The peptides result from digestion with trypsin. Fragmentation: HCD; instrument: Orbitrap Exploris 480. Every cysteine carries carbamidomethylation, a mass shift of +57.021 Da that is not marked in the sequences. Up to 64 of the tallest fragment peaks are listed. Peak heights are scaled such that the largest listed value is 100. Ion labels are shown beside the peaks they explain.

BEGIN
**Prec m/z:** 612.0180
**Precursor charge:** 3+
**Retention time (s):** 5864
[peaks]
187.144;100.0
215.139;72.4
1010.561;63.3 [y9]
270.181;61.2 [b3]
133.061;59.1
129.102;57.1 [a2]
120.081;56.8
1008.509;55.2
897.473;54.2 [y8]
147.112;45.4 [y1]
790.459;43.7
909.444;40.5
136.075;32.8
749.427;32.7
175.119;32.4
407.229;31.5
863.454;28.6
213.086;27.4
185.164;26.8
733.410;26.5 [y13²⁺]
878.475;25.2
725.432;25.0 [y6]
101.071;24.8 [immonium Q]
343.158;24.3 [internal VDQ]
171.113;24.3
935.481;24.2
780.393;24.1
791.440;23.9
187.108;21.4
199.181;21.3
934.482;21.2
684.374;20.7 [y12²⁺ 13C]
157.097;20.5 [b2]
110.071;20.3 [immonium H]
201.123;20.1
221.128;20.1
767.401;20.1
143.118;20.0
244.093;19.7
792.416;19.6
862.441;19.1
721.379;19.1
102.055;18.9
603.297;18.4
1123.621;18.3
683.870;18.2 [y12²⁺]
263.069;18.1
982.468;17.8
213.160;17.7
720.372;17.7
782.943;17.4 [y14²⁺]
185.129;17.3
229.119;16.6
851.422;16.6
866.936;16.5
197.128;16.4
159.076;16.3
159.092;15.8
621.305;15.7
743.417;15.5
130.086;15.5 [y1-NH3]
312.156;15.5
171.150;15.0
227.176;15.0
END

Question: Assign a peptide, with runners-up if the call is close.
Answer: VGLVVDQIIGDHQTVIK (confidence 99%)

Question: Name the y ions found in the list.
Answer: y1, y6, y8, y9, y12, y13 and y14.

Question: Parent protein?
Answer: Chemotaxis protein CheA (cheA2, Q1MC07, Rhizobium johnstonii), residues 620 to 636 (other genes whose proteins hold it: 17).